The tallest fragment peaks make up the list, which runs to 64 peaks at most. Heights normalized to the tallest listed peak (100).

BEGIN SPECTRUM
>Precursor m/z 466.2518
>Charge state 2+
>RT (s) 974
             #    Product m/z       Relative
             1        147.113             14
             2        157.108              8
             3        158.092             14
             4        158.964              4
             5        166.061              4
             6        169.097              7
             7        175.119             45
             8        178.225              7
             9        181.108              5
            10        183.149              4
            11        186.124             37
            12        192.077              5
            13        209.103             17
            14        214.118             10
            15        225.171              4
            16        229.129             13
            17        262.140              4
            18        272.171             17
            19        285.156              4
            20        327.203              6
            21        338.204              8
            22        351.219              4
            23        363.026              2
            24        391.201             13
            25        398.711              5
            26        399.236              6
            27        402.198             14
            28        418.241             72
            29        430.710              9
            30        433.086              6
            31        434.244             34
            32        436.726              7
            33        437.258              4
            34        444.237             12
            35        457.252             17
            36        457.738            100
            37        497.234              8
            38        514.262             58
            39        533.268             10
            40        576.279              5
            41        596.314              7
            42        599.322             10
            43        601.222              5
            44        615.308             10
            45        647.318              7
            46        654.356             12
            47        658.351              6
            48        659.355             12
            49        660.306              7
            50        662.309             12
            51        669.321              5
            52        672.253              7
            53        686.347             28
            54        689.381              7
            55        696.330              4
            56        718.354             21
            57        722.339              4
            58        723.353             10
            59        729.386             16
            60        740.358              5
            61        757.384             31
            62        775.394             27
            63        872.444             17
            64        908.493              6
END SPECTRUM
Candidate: RLEDTAAR (confident)
Mods: none
Elemental formula: C37H66N14O14
Theoretical neutral mass: 930.4883 Da
Error: +0.8 ppm
Cleavages seen: 7 of 7
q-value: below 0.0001
From protein: Protein AF-10 (Mllt10, O54826)
Protein positions: 281-288
Taxon: Mus musculus
Precursor neutral mass: 930.489 Da
Explained peaks:
y1-18 157.11
y1-17 158.09
y1 175.12
y2-17 229.13
b3 399.24
y4 418.24
precursor-17^2 457.74
b4-17 497.23
b4 514.26
y5 533.27
b5 615.31
a6 658.35
y6 662.31
b6-17 669.32
b6 686.35
a7 729.39
b7-17 740.36
b7 757.38
y7 775.39

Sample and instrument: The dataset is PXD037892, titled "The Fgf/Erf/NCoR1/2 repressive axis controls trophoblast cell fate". The sample was taken from Mus musculus. Anti-FLAG M2 co-immunoprecipitation from nuclear extracts of Tbl1x-3xFlag trophoblast stem cells; on-bead trypsin/LysC digestion; nano RSLC coupled to Orbitrap Fusion Lumos or Q Exactive HF. Recorded for this sample: strain: TSGFP trophoblast stem cell line; material: trophoblast stem cells; genotype: Tbl1x-3xFlag overexpression; treatment: PD0325901; dose: 3 µM; extract: anti-FLAG co-immunoprecipitation of nuclear extract, on-bead digest; method: Orbitrap Fusion Lumos. Enzymatic digestion was performed using trypsin. Precursors were fragmented using HCD.